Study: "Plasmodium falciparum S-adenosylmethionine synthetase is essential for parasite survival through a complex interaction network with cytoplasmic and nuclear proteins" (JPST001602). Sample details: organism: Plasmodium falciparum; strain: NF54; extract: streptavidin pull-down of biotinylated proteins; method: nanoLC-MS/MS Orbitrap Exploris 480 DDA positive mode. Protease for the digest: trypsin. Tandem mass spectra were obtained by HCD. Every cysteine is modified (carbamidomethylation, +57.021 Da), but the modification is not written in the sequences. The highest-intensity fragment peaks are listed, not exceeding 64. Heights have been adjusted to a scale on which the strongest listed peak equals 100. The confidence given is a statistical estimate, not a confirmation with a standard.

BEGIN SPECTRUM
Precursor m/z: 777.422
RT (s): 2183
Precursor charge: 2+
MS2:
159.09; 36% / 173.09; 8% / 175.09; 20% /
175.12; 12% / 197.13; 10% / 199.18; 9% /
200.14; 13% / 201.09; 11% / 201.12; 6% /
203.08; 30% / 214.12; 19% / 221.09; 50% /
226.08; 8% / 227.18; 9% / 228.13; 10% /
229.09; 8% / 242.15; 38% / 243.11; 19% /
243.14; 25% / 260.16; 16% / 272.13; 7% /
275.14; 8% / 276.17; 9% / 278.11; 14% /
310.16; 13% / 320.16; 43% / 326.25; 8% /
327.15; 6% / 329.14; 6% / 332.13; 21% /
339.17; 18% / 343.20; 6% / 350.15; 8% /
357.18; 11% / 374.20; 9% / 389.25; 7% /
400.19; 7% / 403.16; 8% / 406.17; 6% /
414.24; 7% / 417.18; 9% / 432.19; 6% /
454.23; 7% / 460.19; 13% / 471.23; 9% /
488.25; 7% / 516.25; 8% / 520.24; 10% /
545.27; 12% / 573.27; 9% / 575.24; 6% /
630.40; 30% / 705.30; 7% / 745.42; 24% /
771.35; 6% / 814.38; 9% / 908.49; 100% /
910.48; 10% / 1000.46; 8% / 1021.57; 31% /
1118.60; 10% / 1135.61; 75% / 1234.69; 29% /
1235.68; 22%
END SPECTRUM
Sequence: YGVVNIYDQIITR
How sure: very strong
Could also be: none in contention
Elemental formula: C71H112N18O21 | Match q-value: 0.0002
Ion assignments: y_7 at 908.49; y_9 at 1135.61; b_2 at 221.09; b_3 at 320.16; QI internal at 242.15; y_8 at 1021.57; y_5 at 630.40; b_2-H2O at 203.08; y_10 at 1234.69; y_6 at 745.42; VN internal at 214.12; NI-CO internal at 200.14; y_1 at 175.12; DQI internal at 357.18; y_9-NH3 at 1118.60; IYDQ internal at 520.24; NI internal at 228.13; y_2 at 276.17; II-CO internal at 199.18; II internal at 227.18; b_5-NH3 at 516.25; y_3 at 389.25